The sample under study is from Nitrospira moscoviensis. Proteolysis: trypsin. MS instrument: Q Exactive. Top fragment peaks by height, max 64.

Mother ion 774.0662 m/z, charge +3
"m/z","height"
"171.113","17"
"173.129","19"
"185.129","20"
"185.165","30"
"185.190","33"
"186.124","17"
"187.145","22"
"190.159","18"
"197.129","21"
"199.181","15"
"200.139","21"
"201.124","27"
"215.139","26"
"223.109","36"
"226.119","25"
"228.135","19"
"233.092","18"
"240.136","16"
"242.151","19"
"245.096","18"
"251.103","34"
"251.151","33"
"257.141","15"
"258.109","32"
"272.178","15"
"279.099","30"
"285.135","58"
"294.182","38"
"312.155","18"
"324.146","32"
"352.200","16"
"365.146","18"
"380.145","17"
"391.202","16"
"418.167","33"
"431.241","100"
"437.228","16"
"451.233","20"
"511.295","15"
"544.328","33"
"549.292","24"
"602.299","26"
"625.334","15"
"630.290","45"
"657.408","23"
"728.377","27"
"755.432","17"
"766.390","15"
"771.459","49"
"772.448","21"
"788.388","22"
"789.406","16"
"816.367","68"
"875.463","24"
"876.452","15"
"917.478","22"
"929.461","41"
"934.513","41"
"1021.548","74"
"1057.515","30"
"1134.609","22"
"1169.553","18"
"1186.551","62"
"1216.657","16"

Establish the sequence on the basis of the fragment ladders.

The precursor sits at m/z 774.0662 with charge 3+, so the neutral mass is 2319.177 Da.

We read the y series from the C-terminus, starting from water plus a proton (19.018):
y2 294.182: +275.164 = a gap (could be F + K, in either order)
y3 431.241: +137.059 = H
y4 544.328: +113.087 = L/I
y5 657.408: +113.080 = L/I
y6 771.459: +114.051 = N
y7 934.513: +163.054 = Y
y8 1021.548: +87.035 = S
Taking the last y ion from MH+ leaves 1298.64 = an unread stretch

b ions, from the N-terminus, starting at a proton (1.007):
b2 279.099: +278.092 = a gap (could be D + Y, or F + M, or M + M(+15.99), in either order)
b3 380.145: +101.046 = T
b5 630.290: +250.145 = a gap (could be H + L/I, in either order)
b6 816.367: +186.077 = W
b7 929.461: +113.094 = L/I
b8 1057.515: +128.054 = Q
b9 1186.551: +129.036 = E

Between the cleavages of b 1186.551 and y 1021.548, by the precursor mass: 113.09 = L/I

Putting the steps together: [278.092 Da]T[250.145 Da]WLQELSYNLLH[275.164 Da]. This is not a full sequence. Mass does not tell L from I, so L stands for either.

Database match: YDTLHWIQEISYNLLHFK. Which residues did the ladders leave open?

278.092: YD, 278.090 by calculation
250.145: LH, 250.143 by calculation
275.164: FK, 275.163 by calculation
Its calculated mass is 2319.169 Da, and the precursor gives 2319.177.

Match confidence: secure, 99%
Labelled peaks:
294.18,y2+ +FK
431.24,y3+ +H
544.33,y4+ +L
657.41,y5+ +L
771.46,y6+ +N
934.51,y7+ +Y
1021.55,y8+ +S
1134.61,y9+ +I
279.10,b2+ +YD
380.15,b3+ +T
630.29,b5+ +LH
816.37,b6+ +W
929.46,b7+ +I
1057.52,b8+ +Q
1186.55,b9+ +E
917.48,y7-NH3+
251.10,a2+
602.30,a5+
173.13,internal IS-CO
187.15,internal TL-CO
197.13,internal TL-H2O
200.14,internal NL-CO
201.12,internal IS
215.14,internal TL
228.14,internal NL
242.15,internal IQ
251.15,internal LH
257.14,internal HF-CO
258.11,internal QE
285.14,internal HF
324.15,internal HW
352.20,internal TLH
365.15,internal SYN
391.20,internal YNL
437.23,internal LHW